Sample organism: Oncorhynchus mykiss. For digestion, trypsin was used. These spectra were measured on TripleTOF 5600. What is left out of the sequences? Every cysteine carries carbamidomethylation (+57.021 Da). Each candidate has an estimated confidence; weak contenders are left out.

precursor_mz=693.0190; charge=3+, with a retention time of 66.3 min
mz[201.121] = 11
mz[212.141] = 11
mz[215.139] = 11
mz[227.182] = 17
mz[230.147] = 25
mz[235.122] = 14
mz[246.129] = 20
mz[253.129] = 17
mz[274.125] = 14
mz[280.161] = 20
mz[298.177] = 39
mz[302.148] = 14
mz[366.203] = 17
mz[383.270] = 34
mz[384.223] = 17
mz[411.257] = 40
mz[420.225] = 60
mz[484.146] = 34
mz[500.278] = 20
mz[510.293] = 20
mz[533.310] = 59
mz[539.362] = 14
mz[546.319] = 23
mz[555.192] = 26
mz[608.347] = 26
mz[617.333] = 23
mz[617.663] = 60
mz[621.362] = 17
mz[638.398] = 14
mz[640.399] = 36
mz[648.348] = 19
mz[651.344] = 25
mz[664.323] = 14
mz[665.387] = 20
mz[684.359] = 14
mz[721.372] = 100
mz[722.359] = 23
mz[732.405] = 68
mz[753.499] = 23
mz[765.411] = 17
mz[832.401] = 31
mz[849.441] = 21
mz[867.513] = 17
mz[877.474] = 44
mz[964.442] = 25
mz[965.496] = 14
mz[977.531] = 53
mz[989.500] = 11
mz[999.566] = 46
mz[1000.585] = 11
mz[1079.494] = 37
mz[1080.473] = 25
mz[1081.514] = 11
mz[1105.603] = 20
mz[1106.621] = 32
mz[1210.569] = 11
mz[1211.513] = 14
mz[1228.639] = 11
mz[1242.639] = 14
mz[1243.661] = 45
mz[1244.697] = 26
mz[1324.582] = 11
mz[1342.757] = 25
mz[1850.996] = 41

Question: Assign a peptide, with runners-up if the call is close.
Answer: TKPSLIINMDDQGMICLK
Estimated confidence: 99%

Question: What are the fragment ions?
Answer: b2-H2O 212.141, b2 230.147, int. PSL 298.177, int. PSLI 411.257, y3 420.225, b5-NH3 510.293, y4 533.310, b6 640.399, y6 721.372, b7 753.499, y14(2+) 832.401, y7 849.441, b8 867.513, y8 964.442, y9 1079.494, b11 1228.639, y11 1324.582